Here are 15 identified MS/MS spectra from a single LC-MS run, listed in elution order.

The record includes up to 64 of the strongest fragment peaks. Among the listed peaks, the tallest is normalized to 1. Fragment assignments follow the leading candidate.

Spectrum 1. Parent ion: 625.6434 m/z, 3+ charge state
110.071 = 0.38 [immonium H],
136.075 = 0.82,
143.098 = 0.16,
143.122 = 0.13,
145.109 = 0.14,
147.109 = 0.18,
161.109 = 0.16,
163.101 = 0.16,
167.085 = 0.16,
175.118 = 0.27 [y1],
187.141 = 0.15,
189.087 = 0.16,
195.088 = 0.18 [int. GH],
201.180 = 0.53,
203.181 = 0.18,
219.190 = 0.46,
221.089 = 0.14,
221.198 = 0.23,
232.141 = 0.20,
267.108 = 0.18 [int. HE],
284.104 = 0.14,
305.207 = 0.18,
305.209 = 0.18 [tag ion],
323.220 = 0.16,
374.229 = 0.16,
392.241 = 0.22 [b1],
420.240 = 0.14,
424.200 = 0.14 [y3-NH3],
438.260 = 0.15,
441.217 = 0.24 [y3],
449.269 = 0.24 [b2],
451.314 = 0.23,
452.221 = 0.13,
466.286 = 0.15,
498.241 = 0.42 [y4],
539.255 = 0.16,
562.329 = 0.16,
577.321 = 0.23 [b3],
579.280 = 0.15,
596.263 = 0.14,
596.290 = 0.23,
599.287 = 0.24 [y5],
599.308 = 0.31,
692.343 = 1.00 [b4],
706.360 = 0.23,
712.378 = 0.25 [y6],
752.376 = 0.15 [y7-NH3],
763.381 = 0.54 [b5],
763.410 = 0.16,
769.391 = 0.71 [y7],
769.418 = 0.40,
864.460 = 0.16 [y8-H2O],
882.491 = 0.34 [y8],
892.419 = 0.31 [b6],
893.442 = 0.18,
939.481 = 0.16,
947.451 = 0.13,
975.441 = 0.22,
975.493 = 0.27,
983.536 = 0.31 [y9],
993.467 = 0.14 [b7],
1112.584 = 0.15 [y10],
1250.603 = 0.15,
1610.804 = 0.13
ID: (+304.21)-SGQDAETLGLTGHER
Estimated confidence: confident, 99%
Runners-up: n/a
Theoretical neutral mass: 1873.9437 Da; Backbone bonds with an ion: 13 of 14; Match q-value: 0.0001; Neutral mass: 1873.908 Da

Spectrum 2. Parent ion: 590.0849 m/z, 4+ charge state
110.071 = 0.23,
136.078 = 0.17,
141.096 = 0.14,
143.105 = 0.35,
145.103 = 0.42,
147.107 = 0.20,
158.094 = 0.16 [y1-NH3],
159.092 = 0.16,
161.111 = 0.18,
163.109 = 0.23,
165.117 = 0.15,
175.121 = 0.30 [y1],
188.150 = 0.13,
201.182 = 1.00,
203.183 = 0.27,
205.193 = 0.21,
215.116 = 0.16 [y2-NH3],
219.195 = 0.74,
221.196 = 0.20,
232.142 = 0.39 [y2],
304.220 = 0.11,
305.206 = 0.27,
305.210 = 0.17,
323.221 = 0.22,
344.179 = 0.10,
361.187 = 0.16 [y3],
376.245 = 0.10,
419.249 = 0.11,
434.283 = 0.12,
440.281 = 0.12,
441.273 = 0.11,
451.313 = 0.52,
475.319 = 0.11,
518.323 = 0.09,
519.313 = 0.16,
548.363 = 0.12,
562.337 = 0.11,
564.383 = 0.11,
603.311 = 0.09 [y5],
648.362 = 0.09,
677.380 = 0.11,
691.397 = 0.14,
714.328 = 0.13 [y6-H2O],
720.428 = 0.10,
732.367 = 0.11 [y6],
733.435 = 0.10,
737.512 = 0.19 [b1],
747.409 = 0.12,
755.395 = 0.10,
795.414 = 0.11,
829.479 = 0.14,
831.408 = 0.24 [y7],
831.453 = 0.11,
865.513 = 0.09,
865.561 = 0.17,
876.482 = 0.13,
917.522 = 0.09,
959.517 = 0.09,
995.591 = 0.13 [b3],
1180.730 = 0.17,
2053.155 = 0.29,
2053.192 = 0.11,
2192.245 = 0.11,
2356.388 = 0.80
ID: (+304.21)-K(+304.21)EEVK(+304.21)VEIEEGR
Estimated confidence: confident, 99%
Runners-up: n/a
Theoretical neutral mass: 2356.3730 Da; Backbone bonds with an ion: 8 of 11; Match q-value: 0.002; Neutral mass: 2356.310 Da

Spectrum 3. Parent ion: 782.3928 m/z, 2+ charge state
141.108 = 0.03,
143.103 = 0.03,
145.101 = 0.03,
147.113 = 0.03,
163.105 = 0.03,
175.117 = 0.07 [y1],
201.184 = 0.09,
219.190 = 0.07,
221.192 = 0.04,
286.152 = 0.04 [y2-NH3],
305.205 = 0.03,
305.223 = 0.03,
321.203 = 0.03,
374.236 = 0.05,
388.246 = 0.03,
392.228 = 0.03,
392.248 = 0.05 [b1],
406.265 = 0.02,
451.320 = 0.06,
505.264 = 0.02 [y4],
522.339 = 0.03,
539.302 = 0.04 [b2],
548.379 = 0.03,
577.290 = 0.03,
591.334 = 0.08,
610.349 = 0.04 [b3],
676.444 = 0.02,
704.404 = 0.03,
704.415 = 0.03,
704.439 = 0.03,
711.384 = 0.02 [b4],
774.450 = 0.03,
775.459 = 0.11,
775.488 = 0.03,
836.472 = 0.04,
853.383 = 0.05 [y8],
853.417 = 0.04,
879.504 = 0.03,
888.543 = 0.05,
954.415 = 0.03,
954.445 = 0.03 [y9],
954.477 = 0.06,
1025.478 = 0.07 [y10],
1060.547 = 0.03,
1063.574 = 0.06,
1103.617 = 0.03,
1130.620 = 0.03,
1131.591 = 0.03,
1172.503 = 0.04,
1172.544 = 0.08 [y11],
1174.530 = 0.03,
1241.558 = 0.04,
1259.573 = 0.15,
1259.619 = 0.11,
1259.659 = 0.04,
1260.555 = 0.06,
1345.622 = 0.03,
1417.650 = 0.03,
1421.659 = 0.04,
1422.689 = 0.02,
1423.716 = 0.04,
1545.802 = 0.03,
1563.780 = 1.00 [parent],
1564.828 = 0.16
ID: (+304.21)-SFATGGYAAMQR
Estimated confidence: fairly confident, 90%
Runners-up: n/a
Theoretical neutral mass: 1562.7818 Da; Backbone bonds with an ion: 6 of 11; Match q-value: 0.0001; Neutral mass: 1562.771 Da

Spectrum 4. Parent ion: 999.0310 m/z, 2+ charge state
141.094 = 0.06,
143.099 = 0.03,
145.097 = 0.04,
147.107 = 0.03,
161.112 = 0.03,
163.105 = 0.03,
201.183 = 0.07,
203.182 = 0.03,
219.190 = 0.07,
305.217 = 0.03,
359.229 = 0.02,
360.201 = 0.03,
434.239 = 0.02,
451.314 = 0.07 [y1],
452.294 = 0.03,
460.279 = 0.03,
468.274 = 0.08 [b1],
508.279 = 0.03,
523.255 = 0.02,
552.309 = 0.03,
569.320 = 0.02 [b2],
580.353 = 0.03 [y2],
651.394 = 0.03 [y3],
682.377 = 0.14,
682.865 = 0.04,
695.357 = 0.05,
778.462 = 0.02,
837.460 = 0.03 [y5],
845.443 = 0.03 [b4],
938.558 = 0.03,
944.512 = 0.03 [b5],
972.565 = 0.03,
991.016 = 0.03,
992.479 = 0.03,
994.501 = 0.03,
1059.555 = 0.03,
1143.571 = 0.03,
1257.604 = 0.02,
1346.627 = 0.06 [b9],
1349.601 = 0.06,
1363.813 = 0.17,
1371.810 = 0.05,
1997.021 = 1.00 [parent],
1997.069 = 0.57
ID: (+304.21)-YTFEVESADAEK(+304.21)
Estimated confidence: fairly confident, 90%
Runners-up: n/a
Theoretical neutral mass: 1996.0251 Da; Backbone bonds with an ion: 8 of 11; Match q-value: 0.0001; Neutral mass: 1996.047 Da

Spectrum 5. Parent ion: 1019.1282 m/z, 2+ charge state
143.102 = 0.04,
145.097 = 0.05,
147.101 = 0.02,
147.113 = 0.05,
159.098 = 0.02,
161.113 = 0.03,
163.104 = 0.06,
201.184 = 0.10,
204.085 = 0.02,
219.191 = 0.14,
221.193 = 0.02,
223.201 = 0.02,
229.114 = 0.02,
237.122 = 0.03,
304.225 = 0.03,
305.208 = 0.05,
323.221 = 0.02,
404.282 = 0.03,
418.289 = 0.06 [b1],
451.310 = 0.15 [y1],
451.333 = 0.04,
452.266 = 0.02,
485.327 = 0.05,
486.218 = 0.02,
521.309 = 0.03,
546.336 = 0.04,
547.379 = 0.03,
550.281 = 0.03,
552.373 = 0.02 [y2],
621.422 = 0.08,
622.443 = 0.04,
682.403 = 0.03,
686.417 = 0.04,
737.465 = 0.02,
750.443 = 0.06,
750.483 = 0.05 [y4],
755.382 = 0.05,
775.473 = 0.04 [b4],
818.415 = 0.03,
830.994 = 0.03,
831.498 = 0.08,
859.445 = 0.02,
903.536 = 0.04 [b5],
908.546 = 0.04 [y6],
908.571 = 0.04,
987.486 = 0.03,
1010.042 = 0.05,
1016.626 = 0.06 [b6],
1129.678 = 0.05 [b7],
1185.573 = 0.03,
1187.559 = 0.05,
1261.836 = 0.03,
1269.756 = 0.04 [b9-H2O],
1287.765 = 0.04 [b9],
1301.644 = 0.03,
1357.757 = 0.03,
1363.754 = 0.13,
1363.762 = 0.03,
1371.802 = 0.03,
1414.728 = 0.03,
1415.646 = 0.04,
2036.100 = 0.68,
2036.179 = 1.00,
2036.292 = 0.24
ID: (+304.21)-LQTQQILGTPTTK(+304.21)
Estimated confidence: fairly confident, 90%
Runners-up: n/a
Theoretical neutral mass: 2036.2091 Da; Backbone bonds with an ion: 8 of 12; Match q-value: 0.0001; Neutral mass: 2036.242 Da

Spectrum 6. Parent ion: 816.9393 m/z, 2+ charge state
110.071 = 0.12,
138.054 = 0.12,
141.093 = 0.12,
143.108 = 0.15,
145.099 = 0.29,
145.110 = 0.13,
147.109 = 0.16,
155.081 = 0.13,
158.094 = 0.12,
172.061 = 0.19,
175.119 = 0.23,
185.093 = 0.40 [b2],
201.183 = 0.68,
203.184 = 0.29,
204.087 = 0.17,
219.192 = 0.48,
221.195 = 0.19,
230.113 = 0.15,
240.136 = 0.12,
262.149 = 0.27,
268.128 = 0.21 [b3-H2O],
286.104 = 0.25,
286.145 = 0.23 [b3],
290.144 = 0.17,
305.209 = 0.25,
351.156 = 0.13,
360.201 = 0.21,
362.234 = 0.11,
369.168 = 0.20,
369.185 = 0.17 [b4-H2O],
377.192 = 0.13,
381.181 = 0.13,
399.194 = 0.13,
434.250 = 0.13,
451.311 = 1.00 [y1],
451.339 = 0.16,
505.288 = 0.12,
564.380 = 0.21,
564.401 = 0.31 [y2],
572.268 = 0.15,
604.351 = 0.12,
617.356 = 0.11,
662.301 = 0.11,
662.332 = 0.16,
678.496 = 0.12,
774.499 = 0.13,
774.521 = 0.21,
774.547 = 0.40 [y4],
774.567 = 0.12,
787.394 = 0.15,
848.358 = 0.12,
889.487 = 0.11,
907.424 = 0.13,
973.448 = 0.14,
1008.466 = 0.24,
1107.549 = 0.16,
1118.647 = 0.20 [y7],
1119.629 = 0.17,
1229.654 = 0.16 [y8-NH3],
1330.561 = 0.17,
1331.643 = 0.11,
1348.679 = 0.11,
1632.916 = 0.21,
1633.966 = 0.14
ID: (+42.01)-AATTQDDNPLLK(+304.21)
Estimated confidence: confident, 99%
Runners-up: n/a
Theoretical neutral mass: 1631.8673 Da; Backbone bonds with an ion: 6 of 11; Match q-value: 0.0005; Neutral mass: 1631.864 Da

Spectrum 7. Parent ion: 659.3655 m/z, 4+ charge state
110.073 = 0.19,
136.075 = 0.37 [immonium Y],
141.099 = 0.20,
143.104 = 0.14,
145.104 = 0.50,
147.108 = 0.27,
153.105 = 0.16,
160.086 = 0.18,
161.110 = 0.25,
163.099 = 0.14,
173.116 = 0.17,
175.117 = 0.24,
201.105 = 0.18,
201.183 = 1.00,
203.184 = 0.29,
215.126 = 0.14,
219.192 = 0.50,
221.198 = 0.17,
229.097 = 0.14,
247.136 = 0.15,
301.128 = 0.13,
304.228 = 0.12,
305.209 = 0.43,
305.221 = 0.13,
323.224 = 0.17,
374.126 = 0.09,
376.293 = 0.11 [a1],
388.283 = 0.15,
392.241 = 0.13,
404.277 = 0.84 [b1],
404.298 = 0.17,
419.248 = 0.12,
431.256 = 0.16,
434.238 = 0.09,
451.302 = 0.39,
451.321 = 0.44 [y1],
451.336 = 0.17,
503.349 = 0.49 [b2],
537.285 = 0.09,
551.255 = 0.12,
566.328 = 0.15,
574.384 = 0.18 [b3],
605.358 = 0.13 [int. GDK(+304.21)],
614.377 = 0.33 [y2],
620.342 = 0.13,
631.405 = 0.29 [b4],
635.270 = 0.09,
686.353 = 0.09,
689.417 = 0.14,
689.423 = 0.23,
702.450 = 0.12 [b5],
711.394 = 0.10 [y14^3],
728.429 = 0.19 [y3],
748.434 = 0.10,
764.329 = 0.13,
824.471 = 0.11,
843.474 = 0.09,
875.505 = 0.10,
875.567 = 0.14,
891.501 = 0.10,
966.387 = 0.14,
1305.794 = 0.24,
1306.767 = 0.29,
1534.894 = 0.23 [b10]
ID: (+304.21)-VVAGAGDK(+304.21)PMIC(+57.02)VNYK(+304.21)
Estimated confidence: confident, 99%
Runners-up: n/a
Theoretical neutral mass: 2633.4801 Da; Backbone bonds with an ion: 9 of 15; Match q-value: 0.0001; Neutral mass: 2633.433 Da

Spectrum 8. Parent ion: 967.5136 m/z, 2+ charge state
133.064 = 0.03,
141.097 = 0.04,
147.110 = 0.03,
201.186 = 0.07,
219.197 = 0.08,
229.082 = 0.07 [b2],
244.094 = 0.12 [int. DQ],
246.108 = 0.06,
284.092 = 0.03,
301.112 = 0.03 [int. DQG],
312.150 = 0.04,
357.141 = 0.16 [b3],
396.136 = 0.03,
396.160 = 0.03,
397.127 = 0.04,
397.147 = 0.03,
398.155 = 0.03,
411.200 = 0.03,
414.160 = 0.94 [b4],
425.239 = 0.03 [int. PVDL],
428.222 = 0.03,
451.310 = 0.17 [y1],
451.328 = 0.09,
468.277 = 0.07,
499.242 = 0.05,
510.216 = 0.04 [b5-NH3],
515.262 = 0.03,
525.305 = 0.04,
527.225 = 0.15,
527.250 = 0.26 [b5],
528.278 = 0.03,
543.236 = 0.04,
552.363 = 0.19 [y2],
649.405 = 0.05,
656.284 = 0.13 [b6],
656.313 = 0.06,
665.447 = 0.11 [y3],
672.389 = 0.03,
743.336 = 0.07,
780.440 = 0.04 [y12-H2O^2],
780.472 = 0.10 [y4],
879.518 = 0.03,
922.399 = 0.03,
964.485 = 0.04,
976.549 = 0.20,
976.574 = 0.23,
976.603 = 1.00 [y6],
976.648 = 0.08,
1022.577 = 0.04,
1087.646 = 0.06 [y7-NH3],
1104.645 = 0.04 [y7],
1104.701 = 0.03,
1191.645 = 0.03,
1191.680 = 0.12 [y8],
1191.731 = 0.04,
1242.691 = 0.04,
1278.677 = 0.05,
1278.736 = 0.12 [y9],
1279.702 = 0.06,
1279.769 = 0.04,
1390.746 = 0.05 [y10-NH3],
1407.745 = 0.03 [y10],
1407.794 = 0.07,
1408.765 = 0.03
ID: (+42.01)-ADQGLESSQPVDLTK(+304.21)
Estimated confidence: confident, 99%
Runners-up: n/a
Theoretical neutral mass: 1932.9947 Da; Backbone bonds with an ion: 12 of 14; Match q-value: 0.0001; Neutral mass: 1933.013 Da

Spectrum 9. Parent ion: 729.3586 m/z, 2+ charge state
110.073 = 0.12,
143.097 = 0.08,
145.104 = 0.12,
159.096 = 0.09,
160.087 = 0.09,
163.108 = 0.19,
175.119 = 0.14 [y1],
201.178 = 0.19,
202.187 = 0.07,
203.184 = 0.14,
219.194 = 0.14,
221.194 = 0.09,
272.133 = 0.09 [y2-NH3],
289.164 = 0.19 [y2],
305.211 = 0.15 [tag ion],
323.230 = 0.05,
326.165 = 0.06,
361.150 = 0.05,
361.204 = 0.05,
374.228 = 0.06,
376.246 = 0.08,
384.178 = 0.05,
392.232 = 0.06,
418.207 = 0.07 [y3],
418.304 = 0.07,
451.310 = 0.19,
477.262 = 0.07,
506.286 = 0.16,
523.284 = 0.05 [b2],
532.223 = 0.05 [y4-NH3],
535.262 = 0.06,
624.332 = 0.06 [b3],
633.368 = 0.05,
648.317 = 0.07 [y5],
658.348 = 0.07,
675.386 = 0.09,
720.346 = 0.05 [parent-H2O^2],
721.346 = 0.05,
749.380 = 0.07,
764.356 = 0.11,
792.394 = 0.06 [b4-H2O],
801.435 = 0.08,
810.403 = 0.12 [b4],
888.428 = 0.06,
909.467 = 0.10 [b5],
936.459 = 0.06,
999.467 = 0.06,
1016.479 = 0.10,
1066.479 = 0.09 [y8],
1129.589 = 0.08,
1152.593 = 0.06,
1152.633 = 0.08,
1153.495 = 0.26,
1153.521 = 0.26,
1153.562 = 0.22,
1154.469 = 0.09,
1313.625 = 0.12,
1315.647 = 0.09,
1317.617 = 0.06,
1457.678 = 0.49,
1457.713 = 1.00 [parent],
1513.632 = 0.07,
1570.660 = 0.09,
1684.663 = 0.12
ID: (+304.21)-SMTWVMENR
Estimated confidence: confident, 99%
Runners-up: n/a
Theoretical neutral mass: 1456.7110 Da; Backbone bonds with an ion: 8 of 8; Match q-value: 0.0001; Neutral mass: 1456.703 Da

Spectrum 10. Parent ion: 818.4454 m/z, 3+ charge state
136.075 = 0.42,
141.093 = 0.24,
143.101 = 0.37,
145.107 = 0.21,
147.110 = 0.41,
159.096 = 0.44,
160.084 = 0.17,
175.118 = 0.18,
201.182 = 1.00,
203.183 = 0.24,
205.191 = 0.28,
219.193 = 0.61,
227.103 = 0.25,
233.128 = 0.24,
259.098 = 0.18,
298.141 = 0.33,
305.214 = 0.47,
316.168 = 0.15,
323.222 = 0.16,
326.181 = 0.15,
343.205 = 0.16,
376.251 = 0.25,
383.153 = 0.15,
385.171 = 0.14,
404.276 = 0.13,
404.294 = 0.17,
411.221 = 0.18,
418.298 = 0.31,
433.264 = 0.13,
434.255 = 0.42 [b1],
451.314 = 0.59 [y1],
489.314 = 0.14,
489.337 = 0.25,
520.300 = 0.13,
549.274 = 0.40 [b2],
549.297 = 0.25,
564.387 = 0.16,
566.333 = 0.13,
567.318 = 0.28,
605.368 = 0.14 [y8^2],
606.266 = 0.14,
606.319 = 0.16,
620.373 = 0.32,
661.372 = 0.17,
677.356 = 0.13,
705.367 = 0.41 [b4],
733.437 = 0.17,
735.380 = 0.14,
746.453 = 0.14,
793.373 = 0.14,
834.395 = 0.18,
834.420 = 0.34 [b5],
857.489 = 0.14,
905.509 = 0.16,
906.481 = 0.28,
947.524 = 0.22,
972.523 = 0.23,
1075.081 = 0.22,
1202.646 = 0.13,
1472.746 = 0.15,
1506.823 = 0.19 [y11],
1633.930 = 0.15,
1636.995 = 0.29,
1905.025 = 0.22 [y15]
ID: (+304.21)-EDGVEIPEALRPFMGGK(+304.21)
Estimated confidence: fairly confident, 90%
Runners-up: n/a
Theoretical neutral mass: 2452.3246 Da; Backbone bonds with an ion: 7 of 16; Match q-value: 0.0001; Neutral mass: 2452.314 Da

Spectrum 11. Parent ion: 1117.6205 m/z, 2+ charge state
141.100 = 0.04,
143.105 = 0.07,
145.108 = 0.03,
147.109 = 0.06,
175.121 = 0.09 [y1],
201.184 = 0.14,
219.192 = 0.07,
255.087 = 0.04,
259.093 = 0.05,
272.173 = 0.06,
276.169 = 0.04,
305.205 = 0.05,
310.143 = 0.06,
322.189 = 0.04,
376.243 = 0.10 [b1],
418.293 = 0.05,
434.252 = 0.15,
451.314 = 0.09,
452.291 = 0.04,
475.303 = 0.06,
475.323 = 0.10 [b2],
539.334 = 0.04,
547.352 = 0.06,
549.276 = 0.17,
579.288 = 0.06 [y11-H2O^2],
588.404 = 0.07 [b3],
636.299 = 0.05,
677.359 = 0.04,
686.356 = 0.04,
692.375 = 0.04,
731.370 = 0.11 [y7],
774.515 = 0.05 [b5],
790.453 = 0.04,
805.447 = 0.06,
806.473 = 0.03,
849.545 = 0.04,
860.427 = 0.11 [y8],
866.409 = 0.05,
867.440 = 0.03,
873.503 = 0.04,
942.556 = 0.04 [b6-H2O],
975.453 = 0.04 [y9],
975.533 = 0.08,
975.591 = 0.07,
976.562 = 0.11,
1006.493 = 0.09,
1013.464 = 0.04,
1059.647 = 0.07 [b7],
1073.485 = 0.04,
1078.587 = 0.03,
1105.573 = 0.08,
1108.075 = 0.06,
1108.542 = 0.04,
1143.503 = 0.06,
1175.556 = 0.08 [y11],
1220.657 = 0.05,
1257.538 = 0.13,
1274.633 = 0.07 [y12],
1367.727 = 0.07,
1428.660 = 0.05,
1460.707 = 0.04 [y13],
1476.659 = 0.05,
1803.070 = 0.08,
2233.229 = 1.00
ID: (+304.21)-AVIVSWVTVDEPGSSEVR
Estimated confidence: confident, 99%
Runners-up: n/a
Theoretical neutral mass: 2233.1897 Da; Backbone bonds with an ion: 10 of 17; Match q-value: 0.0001; Neutral mass: 2233.226 Da

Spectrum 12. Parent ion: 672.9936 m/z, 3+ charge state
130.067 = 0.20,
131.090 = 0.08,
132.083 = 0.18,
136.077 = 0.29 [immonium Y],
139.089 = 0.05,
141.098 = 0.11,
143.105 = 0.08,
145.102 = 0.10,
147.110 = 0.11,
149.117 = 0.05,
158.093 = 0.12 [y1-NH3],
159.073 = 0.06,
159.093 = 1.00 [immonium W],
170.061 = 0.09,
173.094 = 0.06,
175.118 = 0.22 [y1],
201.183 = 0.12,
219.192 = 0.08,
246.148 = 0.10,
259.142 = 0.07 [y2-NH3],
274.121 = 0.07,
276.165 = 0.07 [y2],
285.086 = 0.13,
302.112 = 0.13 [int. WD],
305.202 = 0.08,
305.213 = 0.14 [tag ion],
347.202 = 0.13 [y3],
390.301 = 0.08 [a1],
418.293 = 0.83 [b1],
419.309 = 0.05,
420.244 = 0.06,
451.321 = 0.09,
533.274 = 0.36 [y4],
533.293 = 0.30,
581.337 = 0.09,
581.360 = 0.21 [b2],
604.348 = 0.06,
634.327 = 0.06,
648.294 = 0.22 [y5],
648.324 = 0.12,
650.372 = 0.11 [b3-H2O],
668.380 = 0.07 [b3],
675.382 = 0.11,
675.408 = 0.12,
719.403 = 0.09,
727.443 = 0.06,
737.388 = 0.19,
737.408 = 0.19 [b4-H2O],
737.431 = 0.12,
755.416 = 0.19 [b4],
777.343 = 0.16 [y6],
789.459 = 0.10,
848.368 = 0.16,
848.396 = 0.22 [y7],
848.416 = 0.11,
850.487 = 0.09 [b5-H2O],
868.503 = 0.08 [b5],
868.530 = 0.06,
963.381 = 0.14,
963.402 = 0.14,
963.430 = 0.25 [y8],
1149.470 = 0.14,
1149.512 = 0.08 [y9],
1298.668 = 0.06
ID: (+304.21)-IYSSLWDAEDWATR
Estimated confidence: confident, 99%
Runners-up: n/a
Theoretical neutral mass: 2015.9896 Da; Backbone bonds with an ion: 13 of 13; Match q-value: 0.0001; Neutral mass: 2015.959 Da

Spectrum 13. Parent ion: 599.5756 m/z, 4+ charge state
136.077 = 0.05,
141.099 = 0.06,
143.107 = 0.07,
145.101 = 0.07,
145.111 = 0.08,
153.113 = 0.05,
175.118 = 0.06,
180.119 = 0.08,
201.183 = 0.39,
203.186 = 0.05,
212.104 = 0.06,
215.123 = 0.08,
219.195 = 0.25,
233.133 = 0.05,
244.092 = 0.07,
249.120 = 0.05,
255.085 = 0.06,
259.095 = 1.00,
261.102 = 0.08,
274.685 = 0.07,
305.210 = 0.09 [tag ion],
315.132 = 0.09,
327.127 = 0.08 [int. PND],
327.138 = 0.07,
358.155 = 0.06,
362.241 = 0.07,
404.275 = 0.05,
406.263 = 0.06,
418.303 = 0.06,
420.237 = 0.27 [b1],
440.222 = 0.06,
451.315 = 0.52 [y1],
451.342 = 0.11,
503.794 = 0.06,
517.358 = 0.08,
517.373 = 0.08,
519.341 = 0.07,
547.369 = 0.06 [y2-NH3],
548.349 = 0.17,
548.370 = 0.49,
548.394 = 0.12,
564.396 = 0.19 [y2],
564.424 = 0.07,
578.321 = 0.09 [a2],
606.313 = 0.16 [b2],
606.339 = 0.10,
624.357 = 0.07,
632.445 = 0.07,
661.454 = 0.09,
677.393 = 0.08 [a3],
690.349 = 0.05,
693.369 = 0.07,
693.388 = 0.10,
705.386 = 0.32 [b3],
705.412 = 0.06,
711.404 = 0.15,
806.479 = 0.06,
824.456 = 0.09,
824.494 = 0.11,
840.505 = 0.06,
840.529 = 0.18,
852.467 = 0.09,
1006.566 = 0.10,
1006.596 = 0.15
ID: (+304.21)-DWVFLDQALPNDLIK(+304.21)
Estimated confidence: fairly confident, 90%
Runners-up: n/a
Theoretical neutral mass: 2394.3409 Da; Backbone bonds with an ion: 5 of 14; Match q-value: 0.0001; Neutral mass: 2394.273 Da

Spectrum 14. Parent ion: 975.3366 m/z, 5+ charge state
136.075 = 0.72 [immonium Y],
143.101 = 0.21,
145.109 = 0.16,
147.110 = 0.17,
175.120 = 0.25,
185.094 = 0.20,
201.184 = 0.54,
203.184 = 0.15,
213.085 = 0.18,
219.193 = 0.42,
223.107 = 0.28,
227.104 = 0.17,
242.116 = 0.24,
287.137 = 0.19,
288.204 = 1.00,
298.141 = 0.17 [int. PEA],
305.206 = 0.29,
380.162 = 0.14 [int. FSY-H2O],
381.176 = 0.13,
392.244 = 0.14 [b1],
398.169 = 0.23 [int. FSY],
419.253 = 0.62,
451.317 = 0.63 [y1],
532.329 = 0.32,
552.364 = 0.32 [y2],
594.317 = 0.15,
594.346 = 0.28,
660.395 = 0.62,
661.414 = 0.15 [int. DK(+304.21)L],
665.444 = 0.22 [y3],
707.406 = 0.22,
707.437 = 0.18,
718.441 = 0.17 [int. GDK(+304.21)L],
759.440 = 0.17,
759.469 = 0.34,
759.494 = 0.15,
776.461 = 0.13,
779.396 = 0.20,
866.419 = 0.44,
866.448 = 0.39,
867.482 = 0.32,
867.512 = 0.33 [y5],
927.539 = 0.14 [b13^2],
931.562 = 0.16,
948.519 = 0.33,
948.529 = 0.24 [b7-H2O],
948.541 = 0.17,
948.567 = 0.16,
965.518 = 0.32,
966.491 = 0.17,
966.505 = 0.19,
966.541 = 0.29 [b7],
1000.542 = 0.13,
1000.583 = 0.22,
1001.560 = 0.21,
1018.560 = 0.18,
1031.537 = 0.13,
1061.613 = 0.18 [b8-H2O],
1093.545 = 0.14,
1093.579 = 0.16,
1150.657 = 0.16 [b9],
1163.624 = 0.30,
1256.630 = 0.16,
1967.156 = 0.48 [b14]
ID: (+304.21)-STTISATIAVGDK(+304.21)LPEATFSYLDDAGEVQTTTISDLTK(+304.21)
Estimated confidence: fairly confident, 90%
Runners-up: n/a
Theoretical neutral mass: 4871.5947 Da; Backbone bonds with an ion: 9 of 37; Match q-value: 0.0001; Neutral mass: 4871.647 Da

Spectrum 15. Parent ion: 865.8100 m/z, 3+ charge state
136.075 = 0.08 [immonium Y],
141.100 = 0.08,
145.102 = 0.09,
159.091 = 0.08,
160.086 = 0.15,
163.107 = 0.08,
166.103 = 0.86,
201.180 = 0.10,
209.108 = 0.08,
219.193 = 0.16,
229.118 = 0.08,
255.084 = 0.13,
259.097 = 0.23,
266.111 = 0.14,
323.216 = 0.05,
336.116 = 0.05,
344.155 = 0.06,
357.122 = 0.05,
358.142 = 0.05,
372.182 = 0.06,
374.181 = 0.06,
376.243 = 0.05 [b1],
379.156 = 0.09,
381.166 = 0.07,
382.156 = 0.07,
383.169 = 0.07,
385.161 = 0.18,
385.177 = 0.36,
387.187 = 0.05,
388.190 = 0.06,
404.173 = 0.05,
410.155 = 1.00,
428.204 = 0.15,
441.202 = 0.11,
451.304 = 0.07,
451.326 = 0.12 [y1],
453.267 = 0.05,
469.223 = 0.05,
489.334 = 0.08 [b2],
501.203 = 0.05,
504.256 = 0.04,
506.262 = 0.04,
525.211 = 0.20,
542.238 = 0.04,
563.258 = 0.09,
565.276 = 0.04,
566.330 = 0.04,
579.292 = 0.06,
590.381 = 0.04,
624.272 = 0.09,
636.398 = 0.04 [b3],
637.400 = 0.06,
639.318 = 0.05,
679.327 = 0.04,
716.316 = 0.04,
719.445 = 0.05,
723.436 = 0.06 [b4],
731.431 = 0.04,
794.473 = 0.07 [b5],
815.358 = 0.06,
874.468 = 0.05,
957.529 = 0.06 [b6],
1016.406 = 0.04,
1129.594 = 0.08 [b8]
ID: (+304.21)-AIFSAYGDLDEAIVIFDK(+304.21)
Estimated confidence: fairly confident, 90%
Runners-up: n/a
Theoretical neutral mass: 2594.4093 Da; Backbone bonds with an ion: 8 of 17; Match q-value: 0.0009; Neutral mass: 2594.408 Da

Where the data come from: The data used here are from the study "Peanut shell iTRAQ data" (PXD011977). Sampled organism(s): Arachis hypogaea. Sample conditions: run type: fraction series; material: shell; extract: high-pH reversed-phase peptide fraction; itraq channels: mixed treatment conditions. The protease here was trypsin. The peptides were measured on TripleTOF 5600.